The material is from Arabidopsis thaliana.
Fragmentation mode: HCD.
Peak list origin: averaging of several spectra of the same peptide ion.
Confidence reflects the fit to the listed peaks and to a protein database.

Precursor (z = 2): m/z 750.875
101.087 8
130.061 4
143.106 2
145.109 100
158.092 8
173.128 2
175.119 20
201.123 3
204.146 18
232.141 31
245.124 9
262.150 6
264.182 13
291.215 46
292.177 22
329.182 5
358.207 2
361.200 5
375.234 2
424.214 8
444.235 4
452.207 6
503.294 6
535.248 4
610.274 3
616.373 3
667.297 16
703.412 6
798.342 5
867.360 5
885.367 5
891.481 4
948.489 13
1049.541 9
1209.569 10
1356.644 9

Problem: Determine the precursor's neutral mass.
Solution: 1499.735 Da, from (m/z − 1.00728) × 2.

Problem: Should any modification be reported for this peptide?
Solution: Yes. Modification(s): an iTRAQ 4-plex tag on the N-terminus and carbamidomethylation on C2.

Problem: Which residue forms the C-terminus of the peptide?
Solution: Arginine (R).

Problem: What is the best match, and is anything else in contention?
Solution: [iTRAQ4plex]-FC[Carbamidomethyl]TGGMSLGAISR (99%)

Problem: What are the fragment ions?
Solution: 145.109 is whole tag; 158.092 is y1-NH3; 173.128 is int SL-CO; 175.119 is y1; 201.123 is int SL; 245.124 is y2-NH3; 262.150 is y2; 264.182 is a1; 292.177 is b1; 329.182 is int SLGA; 358.207 is y3-NH3; 375.234 is y3; 424.214 is a2; 452.207 is b2; 503.294 is y5; 535.248 is b3-H2O; 610.274 is b4; 616.373 is y6; 667.297 is b5; 703.412 is y7; 798.342 is b6; 867.360 is b7-H2O; 885.367 is b7; 891.481 is y9; 948.489 is y10; 1049.541 is y11; 1209.569 is y12

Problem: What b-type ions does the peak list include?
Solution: b1, b2, b4, b5, b6 and b7.

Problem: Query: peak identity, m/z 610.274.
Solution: m/z 610.274 is due to b4, that is, the first 4 residues (FCTG), charge 1+.

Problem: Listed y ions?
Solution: y1, y2, y3, y5, y6, y7, y9, y10, y11 and y12.